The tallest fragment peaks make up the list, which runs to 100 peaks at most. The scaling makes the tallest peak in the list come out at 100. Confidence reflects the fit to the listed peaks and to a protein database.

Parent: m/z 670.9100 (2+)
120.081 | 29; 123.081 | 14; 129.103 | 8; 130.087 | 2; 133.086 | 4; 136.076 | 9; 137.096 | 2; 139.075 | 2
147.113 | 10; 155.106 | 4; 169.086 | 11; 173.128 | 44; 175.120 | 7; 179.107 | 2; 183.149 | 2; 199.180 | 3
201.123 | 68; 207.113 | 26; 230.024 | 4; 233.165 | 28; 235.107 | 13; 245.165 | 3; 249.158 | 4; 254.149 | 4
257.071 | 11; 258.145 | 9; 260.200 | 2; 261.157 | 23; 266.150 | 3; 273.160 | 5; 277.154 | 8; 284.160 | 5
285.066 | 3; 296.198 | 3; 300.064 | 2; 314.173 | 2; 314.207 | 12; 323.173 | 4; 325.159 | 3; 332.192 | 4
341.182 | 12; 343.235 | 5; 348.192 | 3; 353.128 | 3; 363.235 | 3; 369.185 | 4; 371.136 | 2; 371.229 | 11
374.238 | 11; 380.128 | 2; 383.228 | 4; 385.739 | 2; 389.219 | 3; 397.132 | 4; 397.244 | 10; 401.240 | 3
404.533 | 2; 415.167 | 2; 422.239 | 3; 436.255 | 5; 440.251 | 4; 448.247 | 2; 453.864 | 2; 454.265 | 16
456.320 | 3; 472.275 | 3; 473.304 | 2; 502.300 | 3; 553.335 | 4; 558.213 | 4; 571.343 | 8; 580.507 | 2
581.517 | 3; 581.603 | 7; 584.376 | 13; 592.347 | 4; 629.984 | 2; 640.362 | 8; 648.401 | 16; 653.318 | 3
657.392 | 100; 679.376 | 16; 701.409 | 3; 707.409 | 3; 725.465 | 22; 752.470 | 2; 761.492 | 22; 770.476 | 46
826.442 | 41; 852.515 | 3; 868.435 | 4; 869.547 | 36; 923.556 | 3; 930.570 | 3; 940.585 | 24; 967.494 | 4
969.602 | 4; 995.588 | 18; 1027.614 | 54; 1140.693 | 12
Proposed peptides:
#1 SLLSAVLPSVLNK 0.99
PTMs: none
Calculated monoisotopic mass: 1339.8075 Da
Intensity explained: 54%
Backbone bonds with an ion: 10 of 12
From protein: Mini-chromosome maintenance complex-binding protein (MCMBP, Q9BTE3)
Observed mass: 1339.805 Da
Peaks accounted for: {"y6": 657.392, "b2": 201.123, "y10": 1027.614, "y7": 770.476, "a2": 173.128, "y8": 869.547, "y9": 940.585, "y2": 261.157, "b5-H2O": 454.265, "y11": 1140.693, "b3": 314.207, "int LSAV": 371.229, "y3": 374.238, "int VLPS": 397.244, "y1": 147.113, "int SAV": 258.145, "y1-H2O": 129.103, "b6": 571.343, "y6-NH3": 640.362, "int PSV": 284.160, "b6-H2O": 553.335, "b4-H2O": 383.228, "int PSV-H2O": 266.150, "b4": 401.240, "b5": 472.275, "y9-NH3": 923.556, "y8-NH3": 852.515, "b3-H2O": 296.198, "y7-H2O": 752.470, "y1-NH3": 130.087, "y4": 473.304, "y7^2+": 385.739}

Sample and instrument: The sample derives from Homo sapiens. Sample conditions: run type: fraction series; strain: HEK293; material: cells; fraction: 19. Dissociation method: HCD.